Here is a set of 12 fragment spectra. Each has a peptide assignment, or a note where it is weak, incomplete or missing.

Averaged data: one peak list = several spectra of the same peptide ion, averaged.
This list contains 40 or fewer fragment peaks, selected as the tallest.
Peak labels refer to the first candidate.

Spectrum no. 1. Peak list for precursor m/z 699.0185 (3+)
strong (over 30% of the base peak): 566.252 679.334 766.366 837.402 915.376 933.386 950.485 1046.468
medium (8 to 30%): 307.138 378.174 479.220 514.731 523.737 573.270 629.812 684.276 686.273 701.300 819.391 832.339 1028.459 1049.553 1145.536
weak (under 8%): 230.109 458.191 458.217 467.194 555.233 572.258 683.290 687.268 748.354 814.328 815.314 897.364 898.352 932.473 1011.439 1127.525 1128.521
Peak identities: 230.109 [b3], 307.138 [y2], 378.174 [y3], 458.217 [b5], 479.220 [y4], 555.233 [b6-NH3], 566.252 [y5], 572.258 [b6], 679.334 [y6], 683.290 [b7-H2O], 684.276 [b7-NH3], 701.300 [b7], 748.354 [y7-H2O], 766.366 [y7], 814.328 [b8-H2O], 815.314 [b8-NH3], 832.339 [b8], 837.402 [y8], 915.376 [b9-H2O], 932.473 [y9-H2O], 933.386 [b9], 950.485 [y9], 1028.459 [b10-H2O], 1046.468 [b10], 1049.553 [y10], 1127.525 [b11-H2O], 1128.521 [b11-H2O+i], 1145.536 [b11]
Best hit: TGAIDNEMTIVLASISTAC[Carbamidomethyl]K 99%

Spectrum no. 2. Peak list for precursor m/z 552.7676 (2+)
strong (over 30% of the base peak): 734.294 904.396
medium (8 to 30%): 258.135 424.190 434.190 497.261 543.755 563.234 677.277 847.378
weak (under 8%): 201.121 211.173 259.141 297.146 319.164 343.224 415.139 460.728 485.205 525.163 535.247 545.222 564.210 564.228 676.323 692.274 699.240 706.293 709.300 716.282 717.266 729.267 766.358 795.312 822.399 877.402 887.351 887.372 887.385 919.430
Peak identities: 201.121 [b2], 258.135 [b3], 319.164 [y3], 424.190 [y8(2+)], 434.190 [y4], 543.755 [prec-H2O(2+)], 545.222 [y5-H2O], 563.234 [y5], 564.228 [y5+i], 677.277 [y6], 716.282 [y7-H2O], 717.266 [y7-NH3], 734.294 [y7], 847.378 [y8], 887.385 [y9-NH3], 904.396 [y9]
Best hit: SLGLGNEDGSR 99%

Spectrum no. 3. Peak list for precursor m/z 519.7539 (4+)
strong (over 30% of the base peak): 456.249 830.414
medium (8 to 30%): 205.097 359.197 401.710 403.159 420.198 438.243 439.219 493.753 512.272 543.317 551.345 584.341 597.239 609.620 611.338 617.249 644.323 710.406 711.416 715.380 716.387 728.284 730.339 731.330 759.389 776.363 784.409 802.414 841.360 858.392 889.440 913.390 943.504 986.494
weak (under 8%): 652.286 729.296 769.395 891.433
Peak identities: 205.097 [a2], 359.197 [y3], 401.710 [y7(2+)], 403.159 [int(PSSM)], 420.198 [int(QGPH)], 438.243 [y4-H2O], 439.219 [y4-NH3], 456.249 [y4], 493.753 [y9(2+)], 584.341 [y5], 644.323 [y12(2+)], 652.286 [b6], 715.380 [y6], 784.409 [y7-H2O], 802.414 [y7], 889.440 [y8], 986.494 [y9]
Best hit: TMQGPHHGMLPSSMKPPSR 99%

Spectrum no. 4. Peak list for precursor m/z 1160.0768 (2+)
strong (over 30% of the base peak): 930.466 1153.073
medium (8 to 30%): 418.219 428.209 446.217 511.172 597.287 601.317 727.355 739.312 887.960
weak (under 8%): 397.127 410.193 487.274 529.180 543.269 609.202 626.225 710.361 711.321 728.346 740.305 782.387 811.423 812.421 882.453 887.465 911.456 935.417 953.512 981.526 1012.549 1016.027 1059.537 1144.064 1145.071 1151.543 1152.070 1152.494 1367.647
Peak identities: 529.180 [b5-NH3], 597.287 [y5], 626.225 [b6-NH3], 710.361 [y6], 739.312 [b7-NH3], 740.305 [b7-NH3+i], 782.387 [y14(2+)], 811.423 [y7], 882.453 [y8], 887.465 [y16(2+)], 935.417 [b9-NH3], 981.526 [y9], 1151.543 [prec-NH3(2+)], 1367.647 [y12]
Best hit: QSQSN[Deamidated]PLPVEEQVATIYTGTR 45%; QSQ[Deamidated]SNPLPVEEQVATIYTGTR 40%
The peaks do not settle the modification site.

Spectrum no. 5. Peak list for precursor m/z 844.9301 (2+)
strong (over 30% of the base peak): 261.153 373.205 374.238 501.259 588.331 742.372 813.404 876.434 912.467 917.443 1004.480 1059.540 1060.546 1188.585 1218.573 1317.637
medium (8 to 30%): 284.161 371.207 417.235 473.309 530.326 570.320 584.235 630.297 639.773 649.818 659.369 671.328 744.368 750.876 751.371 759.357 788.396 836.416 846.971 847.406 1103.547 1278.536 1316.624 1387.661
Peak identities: 284.161 [b3-H2O], 373.205 [b4], 501.259 [b5], 630.297 [b6], 649.818 [y11-H2O(2+)], 671.328 [y5], 742.372 [y6], 750.876 [y13(2+)], 751.371 [y13(2+)+i], 759.357 [b7-H2O], 813.404 [y7], 836.416 [prec-NH3(2+)], 876.434 [b8], 912.467 [y8], 1059.540 [y9], 1060.546 [y9+i], 1188.585 [y10], 1316.624 [y11], 1387.661 [y12]
Best hit: TSIAQEFVAADYVFK 99%

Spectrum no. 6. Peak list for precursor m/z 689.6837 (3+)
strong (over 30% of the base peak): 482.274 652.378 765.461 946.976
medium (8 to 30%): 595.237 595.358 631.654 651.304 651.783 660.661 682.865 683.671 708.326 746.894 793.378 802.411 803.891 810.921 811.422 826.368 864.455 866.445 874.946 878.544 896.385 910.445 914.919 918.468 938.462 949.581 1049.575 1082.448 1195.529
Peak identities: 482.274 [y4], 595.237 [b11(2+)], 595.358 [y5], 631.654 [y17(3+)], 651.783 [b12(2+)], 652.378 [y6], 660.661 [y18(3+)], 682.865 [y12(2+)], 683.671 [prec-H2O(3+)], 708.326 [b13(2+)], 746.894 [y13(2+)], 765.461 [y7], 793.378 [b15(2+)], 802.411 [y14-NH3(2+)], 810.921 [y14(2+)], 811.422 [y14(2+)+i], 866.445 [y15-NH3(2+)], 874.946 [y15(2+)], 878.544 [y8], 918.468 [y16(2+)], 949.581 [y9]
Best hit: SSGSQQQDHYALLGLGHLR 99%

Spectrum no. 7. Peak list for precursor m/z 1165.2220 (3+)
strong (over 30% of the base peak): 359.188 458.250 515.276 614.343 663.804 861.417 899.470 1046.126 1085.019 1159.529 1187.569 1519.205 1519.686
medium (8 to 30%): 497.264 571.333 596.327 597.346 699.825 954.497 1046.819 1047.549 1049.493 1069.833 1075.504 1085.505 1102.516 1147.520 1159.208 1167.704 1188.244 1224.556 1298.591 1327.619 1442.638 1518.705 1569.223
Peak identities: 359.188 [b4], 458.250 [b5], 497.264 [b6-H2O], 515.276 [b6], 571.333 [y4], 596.327 [b7-H2O], 614.343 [b7], 663.804 [y11(2+)], 861.417 [y15(2+)], 899.470 [b10], 954.497 [y8], 1075.504 [b21-H2O(2+)], 1085.505 [y19-H2O(2+)], 1102.516 [y30(3+)], 1159.208 [prec-H2O(3+)], 1159.529 [prec-NH3(3+)], 1224.556 [y21(2+)], 1518.705 [y27(2+)]
Best hit: TSVAVGVDGIFMEVHDDPLNAPC[Carbamidomethyl]DGPTQWPLR 90%

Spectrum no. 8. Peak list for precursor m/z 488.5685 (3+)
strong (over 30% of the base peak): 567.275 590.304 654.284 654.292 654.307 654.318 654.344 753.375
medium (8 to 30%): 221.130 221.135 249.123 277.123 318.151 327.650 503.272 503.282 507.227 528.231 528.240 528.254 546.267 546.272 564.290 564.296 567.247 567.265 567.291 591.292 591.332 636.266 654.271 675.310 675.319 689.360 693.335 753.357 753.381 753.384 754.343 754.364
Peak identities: 221.130 [a2], 249.123 [b2], 327.650 [y6(2+)], 564.290 [b5-H2O], 567.265 [y5], 654.292 [y6], 689.360 [y7-CH4SO], 753.357 [y7]
Best hit: TFSVFEVSM[Oxidation]MAAK 45%; TFSVFEVSMM[Oxidation]AAK 40%
The peaks do not settle the modification site.

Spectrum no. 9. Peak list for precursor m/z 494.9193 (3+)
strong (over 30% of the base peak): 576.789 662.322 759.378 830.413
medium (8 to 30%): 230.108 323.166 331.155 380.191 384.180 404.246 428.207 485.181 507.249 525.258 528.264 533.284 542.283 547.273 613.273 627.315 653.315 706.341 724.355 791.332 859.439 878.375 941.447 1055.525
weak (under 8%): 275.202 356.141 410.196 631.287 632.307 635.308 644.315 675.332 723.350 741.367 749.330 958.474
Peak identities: 230.108 [b2], 275.202 [y2], 323.166 [int(PPQ)], 331.155 [b3], 356.141 [int(PEE)], 380.191 [y6(2+)], 404.246 [y3], 410.196 [b4-H2O], 428.207 [b4], 485.181 [int(PEEE)], 507.249 [b5-H2O], 525.258 [b5], 528.264 [y9(2+)], 533.284 [y4], 576.789 [y10(2+)], 613.273 [int(PEEEK)], 627.315 [y11(2+)], 635.308 [b6-H2O], 644.315 [y5-H2O], 653.315 [b6], 662.322 [y5], 706.341 [b7-H2O], 724.355 [b7], 741.367 [y6-H2O], 759.378 [y6], 830.413 [y7], 941.447 [y8-NH3], 958.474 [y8], 1055.525 [y9]
Best hit: TQTPPQAPEEEKK 99%

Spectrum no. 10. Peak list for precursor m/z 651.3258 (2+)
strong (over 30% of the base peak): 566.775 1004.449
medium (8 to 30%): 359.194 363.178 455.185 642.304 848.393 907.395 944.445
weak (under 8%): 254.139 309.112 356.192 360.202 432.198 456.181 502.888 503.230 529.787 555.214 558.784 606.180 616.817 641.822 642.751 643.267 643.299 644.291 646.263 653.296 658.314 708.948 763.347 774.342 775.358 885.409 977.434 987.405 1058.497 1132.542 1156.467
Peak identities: 642.304 [b6], 643.299 [y8-NH3], 644.291 [y8-NH3+i], 885.409 [b9], 944.445 [y11-NH3], 1058.497 [y12]
Best hit: SRPETAN[Deamidated]GAAAAGK 60%

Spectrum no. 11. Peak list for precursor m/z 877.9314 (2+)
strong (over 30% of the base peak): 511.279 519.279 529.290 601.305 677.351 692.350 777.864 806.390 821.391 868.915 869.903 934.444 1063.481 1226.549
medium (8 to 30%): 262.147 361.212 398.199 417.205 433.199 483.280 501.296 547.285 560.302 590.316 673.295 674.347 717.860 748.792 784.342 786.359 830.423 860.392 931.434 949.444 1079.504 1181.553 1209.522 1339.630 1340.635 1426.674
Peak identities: 262.147 [y2], 361.212 [y3], 398.199 [b4-H2O], 501.296 [a5], 511.279 [b5-H2O], 519.279 [y5], 529.290 [b5], 590.316 [y6], 674.347 [b6-H2O], 677.351 [y7], 692.350 [b6], 777.864 [y14(2+)], 806.390 [y8], 821.391 [b7], 868.915 [prec-H2O(2+)], 931.434 [b8-H2O], 934.444 [y9], 949.444 [b8], 1063.481 [y10], 1209.522 [y11-NH3], 1226.549 [y11], 1339.630 [y12], 1340.635 [y12+i], 1426.674 [y13]
Best hit: SLQSIYEQESAGTVSR 99%

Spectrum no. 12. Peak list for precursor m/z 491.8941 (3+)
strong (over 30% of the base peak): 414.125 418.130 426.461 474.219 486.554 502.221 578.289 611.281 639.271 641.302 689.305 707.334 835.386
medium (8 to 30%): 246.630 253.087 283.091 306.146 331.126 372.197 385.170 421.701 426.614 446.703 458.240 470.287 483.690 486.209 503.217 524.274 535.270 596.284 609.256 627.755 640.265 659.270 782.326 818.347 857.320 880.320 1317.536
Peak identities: 372.197 [y3-H2O], 474.219 [y4-NH3], 483.690 [b8-NH3(2+)], 486.209 [prec-NH3(3+)], 502.221 [b4], 503.217 [b4+i], 578.289 [y5], 611.281 [a5], 639.271 [b5], 640.265 [b5+i], 641.302 [b11-H2O(2+)], 659.270 [y11(2+)], 689.305 [y6-H2O], 707.334 [y6], 818.347 [y7-NH3], 835.386 [y7], 1317.536 [y11]
Best hit: RSEEHQESTQSR 90%

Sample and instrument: The specimen is from Zea mays. Peptide fragmentation: CID.